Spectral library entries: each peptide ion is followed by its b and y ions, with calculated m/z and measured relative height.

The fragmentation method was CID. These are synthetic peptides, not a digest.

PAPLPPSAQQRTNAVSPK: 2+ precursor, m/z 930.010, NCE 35
[266.150, 1] "b3", [331.198, 5] "y3", [379.234, 6] "b4", [430.266, 3] "y4", [476.287, 2] "b5", [600.328, 1] "y11++", [615.346, 2] "y6", [660.372, 1] "b7"
[692.371, 3] "y13++", [715.381, 3] "b14++", [716.394, 2] "y7", [731.409, 2] "b8", [740.897, 100] "y14++", [764.915, 7] "b15++", [797.439, 3] "y15++", [808.431, 10] "b16++"
[845.965, 78] "y16++", [856.958, 2] "b17++", [859.467, 1] "b9", [872.495, 6] "y8", [881.484, 10] "y17++", [1128.612, 2] "y10", [1199.649, 2] "y11", [1286.681, 2] "y12"
[1358.718, 1] "b13", [1383.734, 8] "y13", [1429.755, 3] "b14", [1480.787, 53] "y14", [1528.823, 12] "b15", [1593.871, 1] "y15", [1615.855, 3] "b16"

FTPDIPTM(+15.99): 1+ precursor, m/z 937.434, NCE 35
[267.101, 2] "y2", [346.176, 7] "b3", [364.154, 100] "y3", [477.238, 5] "y4", [574.287, 13] "b5", [671.340, 6] "b6", [689.317, 69] "y6", [772.388, 4] "b7"

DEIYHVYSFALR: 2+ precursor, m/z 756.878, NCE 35
[245.077, 13] "b2", [288.203, 3] "y2", [358.161, 13] "b3", [359.240, 6] "y3", [496.769, 43] "y8++", [506.309, 9] "y4", [521.224, 4] "b4", [578.301, 43] "y9++"
[593.341, 30] "y5", [613.280, 4] "b10++", [634.843, 32] "y10++", [658.283, 44] "b5", [699.364, 34] "y11++", [757.352, 2] "b6", [855.472, 100] "y7", [920.415, 12] "b7"
[992.531, 82] "y8", [1007.447, 3] "b8", [1154.515, 1] "b9", [1155.595, 32] "y9", [1225.552, 4] "b10", [1268.679, 2] "y10", [1338.636, 4] "b11"

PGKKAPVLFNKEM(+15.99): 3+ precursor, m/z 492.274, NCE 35
[155.081, 2] "b2", [166.053, 3] "y1", [283.176, 4] "b3", [290.184, 4] "b6++", [295.096, 3] "y2", [339.719, 42] "b7++", [342.655, 12] "y5++", [396.261, 84] "b8++"
[399.197, 10] "y6++", [411.271, 7] "b4", [423.191, 11] "y3", [448.731, 10] "y7++", [469.795, 40] "b9++", [482.309, 6] "b5", [526.816, 4] "b10++", [532.776, 4] "y9++"
[537.234, 52] "y4", [579.361, 7] "b6", [590.864, 13] "b11++", [596.823, 7] "y10++", [655.385, 22] "b12++", [660.871, 10] "y11++", [678.430, 21] "b7", [684.302, 100] "y5"
[689.382, 30] "y12++", [791.514, 11] "b8", [797.386, 38] "y6", [896.455, 2] "y7"

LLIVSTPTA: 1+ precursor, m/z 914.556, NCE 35
[288.155, 7] "y3", [340.259, 8] "b3", [389.203, 7] "y4", [439.328, 19] "b4", [476.235, 7] "y5", [526.360, 3] "b5", [575.304, 8] "y6", [627.408, 100] "b6"
[688.388, 15] "y7", [825.508, 17] "b8"